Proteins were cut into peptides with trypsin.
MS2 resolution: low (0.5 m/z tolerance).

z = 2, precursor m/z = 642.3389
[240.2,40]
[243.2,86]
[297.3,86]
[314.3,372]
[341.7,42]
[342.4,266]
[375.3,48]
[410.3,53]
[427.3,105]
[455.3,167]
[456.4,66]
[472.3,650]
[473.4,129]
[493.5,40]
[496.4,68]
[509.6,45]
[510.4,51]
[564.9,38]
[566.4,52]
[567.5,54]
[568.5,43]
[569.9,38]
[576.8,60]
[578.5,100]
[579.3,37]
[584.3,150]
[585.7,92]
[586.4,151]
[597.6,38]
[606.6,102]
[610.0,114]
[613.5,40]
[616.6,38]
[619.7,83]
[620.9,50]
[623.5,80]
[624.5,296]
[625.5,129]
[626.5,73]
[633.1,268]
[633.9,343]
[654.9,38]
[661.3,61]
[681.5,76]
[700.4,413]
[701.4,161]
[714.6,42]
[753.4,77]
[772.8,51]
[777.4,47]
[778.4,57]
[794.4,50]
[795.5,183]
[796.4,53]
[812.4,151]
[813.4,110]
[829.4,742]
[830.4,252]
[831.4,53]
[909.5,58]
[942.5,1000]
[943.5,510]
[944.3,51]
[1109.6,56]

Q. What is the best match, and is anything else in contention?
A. AGGGVIENNPSLR - 99%

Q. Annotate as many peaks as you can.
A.
b4 243.2
a5 314.3
y3 375.3
b6 455.3
b6+i 456.4
y4 472.3
y4+i 473.4
b7-H2O 566.4
y11^2 578.5
b7 584.3
y5 586.4
y6 700.4
y6+i 701.4
b9-H2O 794.4
b9 812.4
y7 829.4
y7+i 830.4
b10 909.5
y8 942.5
y8+i 943.5
b12 1109.6

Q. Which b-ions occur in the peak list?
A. b4, b6, b7, b9, b10 and b12.

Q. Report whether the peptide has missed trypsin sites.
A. The peptide contains none.

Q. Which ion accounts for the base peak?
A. For m/z 942.5, the assignment is y8: the last 8 residues (IENNPSLR), charge 1+.